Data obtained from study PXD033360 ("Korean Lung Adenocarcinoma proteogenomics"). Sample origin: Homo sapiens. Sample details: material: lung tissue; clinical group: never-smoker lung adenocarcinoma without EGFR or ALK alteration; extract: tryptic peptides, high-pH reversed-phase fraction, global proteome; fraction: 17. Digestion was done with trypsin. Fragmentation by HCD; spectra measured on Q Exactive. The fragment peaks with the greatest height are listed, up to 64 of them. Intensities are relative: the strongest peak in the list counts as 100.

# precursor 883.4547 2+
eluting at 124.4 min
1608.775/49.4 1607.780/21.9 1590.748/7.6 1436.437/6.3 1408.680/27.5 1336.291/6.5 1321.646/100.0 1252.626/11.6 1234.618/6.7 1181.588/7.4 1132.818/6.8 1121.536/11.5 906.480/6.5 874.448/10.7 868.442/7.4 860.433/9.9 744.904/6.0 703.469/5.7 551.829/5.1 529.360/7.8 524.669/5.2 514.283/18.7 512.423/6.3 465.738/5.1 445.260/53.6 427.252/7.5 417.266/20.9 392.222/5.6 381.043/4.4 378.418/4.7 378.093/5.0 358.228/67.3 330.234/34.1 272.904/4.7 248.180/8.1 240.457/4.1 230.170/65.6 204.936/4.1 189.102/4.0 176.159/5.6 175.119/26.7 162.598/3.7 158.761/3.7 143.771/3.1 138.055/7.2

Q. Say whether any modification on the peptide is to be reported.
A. Affirmative: a TMT 6/10/11-plex tag on the N-terminus and dehydration on S3.

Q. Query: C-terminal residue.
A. R, that is, arginine.

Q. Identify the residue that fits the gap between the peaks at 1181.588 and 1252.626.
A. A difference of 71.038 is observed; it matches alanine (A), residue mass 71.037.

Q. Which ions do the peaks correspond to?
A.
y1 175.119
cleaved tag 230.170
a1 330.234
b1 358.228
a2 417.266
b2-H2O 427.252
b2 445.260
b3 514.283
b7 860.433
prec-H2O(2+) 874.448
y10 906.480
b10 1121.536
y13 1181.588
b11 1234.618
y14 1252.626
y15 1321.646
y16 1408.680

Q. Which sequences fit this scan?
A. (tmt)-QSS(-h2o)ATSSFGGLGGGSVR (confidence 85%)

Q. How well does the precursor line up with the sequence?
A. The computed m/z is 883.4552; the error is therefore -0.5 ppm.